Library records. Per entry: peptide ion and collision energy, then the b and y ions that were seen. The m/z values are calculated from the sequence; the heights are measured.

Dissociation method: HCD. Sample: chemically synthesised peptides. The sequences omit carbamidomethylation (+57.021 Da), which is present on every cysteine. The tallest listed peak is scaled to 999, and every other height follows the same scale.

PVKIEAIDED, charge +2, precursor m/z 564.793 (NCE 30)
1) 134.045:349 = y1
2) 197.128:279 = b2
3) 263.087:302 = y2
4) 319.697:93 = b6^2
5) 325.223:279 = b3
6) 376.239:116 = b7^2
7) 378.114:349 = y3
8) 433.753:999 = b8^2
9) 438.307:232 = b4
10) 491.198:46 = y4
11) 498.274:325 = b9^2
12) 562.235:70 = y5
13) 567.350:279 = b5
14) 638.387:651 = b6
15) 751.471:790 = b7
16) 866.498:534 = b8
17) 932.457:325 = y8
18) 995.541:93 = b9
19) 1031.526:116 = y9

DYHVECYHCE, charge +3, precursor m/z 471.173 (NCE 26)
1) 148.060:999 = y1
2) 279.098:70 = b2
3) 308.091:440 = y2
4) 322.637:350 = b5^2
5) 384.626:220 = y5^2
6) 402.653:100 = b6^2
7) 416.156:999 = b3
8) 445.150:859 = y3
9) 515.225:629 = b4
10) 552.714:340 = b8^2
11) 567.211:749 = y8^2
12) 608.213:999 = y4
13) 632.729:320 = b9^2
14) 644.267:759 = b5
15) 648.742:390 = y9^2
16) 768.244:669 = y5
17) 804.298:200 = b6
18) 897.287:90 = y6
19) 967.361:70 = b7
20) 996.355:90 = y7

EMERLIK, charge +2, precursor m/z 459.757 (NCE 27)
1) 147.113:999 = y1
2) 260.197:180 = y2
3) 261.090:70 = b2
4) 265.195:50 = y4^2
5) 329.716:20 = y5^2
6) 330.163:90 = b5^2
7) 373.281:50 = y3
8) 395.236:300 = y6^2
9) 529.382:160 = y4
10) 546.234:150 = b4
11) 658.425:470 = y5
12) 659.318:470 = b5
13) 772.402:819 = b6
14) 789.465:150 = y6

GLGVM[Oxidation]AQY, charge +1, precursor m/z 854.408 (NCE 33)
1) 171.113:226 = b2
2) 182.081:64 = y1
3) 228.134:999 = b3
4) 310.140:838 = y2
5) 327.203:774 = b4
6) 381.177:242 = y3
7) 474.238:644 = b5
8) 528.212:660 = y4
9) 545.275:580 = b6
10) 673.334:403 = b7

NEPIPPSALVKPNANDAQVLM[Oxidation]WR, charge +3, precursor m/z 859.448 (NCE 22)
1) 244.093:190 = b2
2) 341.146:111 = b3
3) 454.230:238 = b4
4) 715.846:16 = y12^2
5) 779.893:16 = y13^2
6) 848.445:32 = y6
7) 919.488:16 = b9
8) 1013.531:48 = y18^2
9) 1062.057:999 = y19^2
10) 1118.599:32 = y20^2
11) 1167.125:349 = y21^2

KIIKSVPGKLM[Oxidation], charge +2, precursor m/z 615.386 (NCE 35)
1) 166.053:596 = y1
2) 242.186:274 = b2
3) 279.137:242 = y2
4) 355.270:177 = b3
5) 407.232:48 = y3
6) 438.255:64 = y8^2
7) 464.254:48 = y4
8) 476.321:48 = b9^2
9) 483.365:64 = b4
10) 494.797:48 = y9^2
11) 532.863:97 = b10^2
12) 551.339:16 = y10^2
13) 561.307:999 = y5
14) 570.397:32 = b5
15) 660.375:97 = y6
16) 669.466:129 = b6
17) 747.407:161 = y7
18) 823.540:48 = b8
19) 875.502:129 = y8
20) 951.635:16 = b9
21) 988.586:81 = y9

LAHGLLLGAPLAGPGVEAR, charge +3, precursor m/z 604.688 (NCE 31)
1) 175.119:50 = y1
2) 246.156:150 = y2
3) 314.674:300 = y6^2
4) 322.187:30 = b3
5) 343.185:70 = y7^2
6) 375.199:70 = y3
7) 379.209:50 = b4
8) 388.245:30 = b8^2
9) 423.763:110 = b9^2
10) 472.290:210 = b10^2
11) 474.267:50 = y4
12) 483.772:370 = y10^2
13) 492.293:150 = b5
14) 519.291:10 = y11^2
15) 528.832:30 = b11^2
16) 531.289:170 = y5
17) 564.350:10 = b12^2
18) 605.377:190 = b6
19) 628.341:569 = y6
20) 685.363:999 = y7
21) 718.461:120 = b7
22) 756.400:859 = y8
23) 775.482:270 = b8
24) 846.520:879 = b9
25) 869.484:200 = y9
26) 943.572:30 = b10
27) 966.537:230 = y10
28) 1056.656:40 = b11
29) 1094.595:10 = y12
30) 1127.693:20 = b12
31) 1184.715:20 = b13

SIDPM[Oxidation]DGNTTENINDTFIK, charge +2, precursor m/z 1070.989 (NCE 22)
1) 147.113:30 = y1
2) 260.197:20 = y2
3) 407.265:20 = y3
4) 508.313:20 = y4
5) 560.238:20 = b5
6) 623.340:20 = y5
7) 675.265:60 = b6
8) 737.383:80 = y6
9) 846.330:20 = b8
10) 850.467:20 = y7
11) 913.417:999 = y16^2
12) 947.378:20 = b9
13) 964.510:50 = y8
14) 970.931:440 = y17^2
15) 1048.425:20 = b10
16) 1093.552:40 = y9
17) 1177.468:20 = b11
18) 1194.600:60 = y10
19) 1295.648:50 = y11
20) 1404.595:20 = b13
21) 1409.691:20 = y12
22) 1466.712:80 = y13
23) 1581.739:30 = y14

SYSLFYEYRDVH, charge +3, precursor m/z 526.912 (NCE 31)
1) 156.077:999 = y1
2) 251.103:200 = b2
3) 255.145:220 = y2
4) 338.135:60 = b3
5) 491.225:150 = y7^2
6) 526.273:40 = y4
7) 564.759:340 = y8^2
8) 621.301:110 = y9^2
9) 664.817:330 = y10^2
10) 689.337:150 = y5
11) 818.379:130 = y6
12) 981.442:200 = y7
13) 1128.511:120 = y8

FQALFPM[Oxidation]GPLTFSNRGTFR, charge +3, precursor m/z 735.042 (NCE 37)
1) 175.119:403 = y1
2) 276.134:999 = b2
3) 322.187:48 = y2
4) 347.171:677 = b3
5) 460.255:48 = b4
6) 480.257:48 = y4
7) 492.754:81 = y8^2
8) 543.278:48 = y9^2
9) 648.346:113 = y11^2
10) 676.857:290 = y12^2
11) 704.377:48 = b6
12) 750.401:32 = y6
13) 798.901:338 = y14^2
14) 872.435:113 = y15^2
15) 964.496:145 = y17^2
16) 984.501:97 = y8

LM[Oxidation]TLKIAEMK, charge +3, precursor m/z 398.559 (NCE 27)
1) 147.113:400 = y1
2) 261.127:240 = b2
3) 278.153:789 = y2
4) 296.162:100 = y5^2
5) 358.722:20 = b6^2
6) 360.210:140 = y6^2
7) 362.174:280 = b3
8) 407.196:120 = y3
9) 416.752:80 = y7^2
10) 458.762:90 = b8^2
11) 467.276:609 = y8^2
12) 475.258:140 = b4
13) 478.233:729 = y4
14) 540.793:999 = y9^2
15) 591.317:509 = y5
16) 603.353:120 = b5
17) 719.412:380 = y6
18) 832.496:110 = y7
19) 916.517:30 = b8
20) 933.544:20 = y8

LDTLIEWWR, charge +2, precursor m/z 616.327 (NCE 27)
1) 229.118:333 = b2
2) 330.166:333 = b3
3) 361.198:133 = y2
4) 443.250:200 = b4
5) 547.278:333 = y3
6) 676.320:799 = y4
7) 789.404:999 = y5
8) 902.488:266 = y6
9) 1003.536:466 = y7
10) 1118.563:133 = y8